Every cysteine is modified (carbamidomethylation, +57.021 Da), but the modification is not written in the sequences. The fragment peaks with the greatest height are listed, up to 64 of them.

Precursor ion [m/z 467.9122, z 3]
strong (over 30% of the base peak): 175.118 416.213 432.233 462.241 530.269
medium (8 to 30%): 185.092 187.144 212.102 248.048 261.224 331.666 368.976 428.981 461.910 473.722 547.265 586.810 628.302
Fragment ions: 175.118 [y1]; 212.102 [b2-H2O]; 416.213 [y6²⁺]; 432.233 [y3]; 461.910 [precursor-H2O³⁺]; 462.241 [precursor-H2O³⁺ iso1]; 473.722 [y7²⁺]; 530.269 [y8²⁺]; 547.265 [y4]; 586.810 [y9²⁺]
Hits: {"QTILDRQDAWR": "confident"}
Elemental formula: C60H96N20O19
Mass error: -0.9 ppm
Share of listed intensity explained: 77%
Cleavages seen: 7 of 10
Neutral mass: 1400.715 Da

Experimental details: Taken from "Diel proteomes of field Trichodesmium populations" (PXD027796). Recorded for this sample: organism: Trichodesmium; material: colonies of mixed morphology; setting: open ocean surface, subtropical Atlantic; extract: SDS protein extract, tryptic digest. Protein digestion was performed with trypsin. Recorded on Q Exactive HF.